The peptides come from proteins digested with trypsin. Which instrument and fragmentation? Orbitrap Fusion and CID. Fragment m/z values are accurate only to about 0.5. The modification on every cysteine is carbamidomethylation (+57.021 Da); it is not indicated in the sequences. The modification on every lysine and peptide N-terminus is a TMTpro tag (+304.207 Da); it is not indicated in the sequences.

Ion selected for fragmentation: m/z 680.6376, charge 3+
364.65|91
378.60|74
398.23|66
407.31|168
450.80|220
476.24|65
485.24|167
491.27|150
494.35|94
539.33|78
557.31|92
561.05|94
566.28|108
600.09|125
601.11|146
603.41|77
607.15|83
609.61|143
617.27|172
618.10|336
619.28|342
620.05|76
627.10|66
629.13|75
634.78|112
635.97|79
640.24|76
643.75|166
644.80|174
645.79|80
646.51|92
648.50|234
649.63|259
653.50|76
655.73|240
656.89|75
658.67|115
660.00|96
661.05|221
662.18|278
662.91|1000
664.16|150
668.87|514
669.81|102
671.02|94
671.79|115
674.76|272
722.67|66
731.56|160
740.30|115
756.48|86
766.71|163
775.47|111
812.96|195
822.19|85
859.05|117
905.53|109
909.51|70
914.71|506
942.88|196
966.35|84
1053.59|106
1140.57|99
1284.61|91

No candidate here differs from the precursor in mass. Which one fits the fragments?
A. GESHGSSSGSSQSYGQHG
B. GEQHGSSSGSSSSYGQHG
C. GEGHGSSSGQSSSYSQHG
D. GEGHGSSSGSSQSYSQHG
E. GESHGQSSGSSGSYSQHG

GEQHGSSSGSSSSYGQHG, option B.

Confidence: firm
Ion assignments: 398.23 -> y4, 561.05 -> y5, 909.51 -> y9, 966.35 -> y10, 1053.59 -> y11, 1140.57 -> y12, 1284.61 -> y14, 775.47 -> y16²⁺, 491.27 -> b2, 619.28 -> b3, 756.48 -> b4, 378.60 -> b4²⁺, 407.31 -> b5²⁺, 450.80 -> b6²⁺, 494.35 -> b7²⁺, 566.28 -> b9²⁺, 653.50 -> b11²⁺, 740.30 -> b13²⁺, 914.71 -> b16²⁺, 557.31 -> b9-H2O²⁺, 812.96 -> b14-H2O²⁺, 905.53 -> b16-H2O²⁺, 822.19 -> y8 or b14²⁺, 674.76 -> parent-H2O³⁺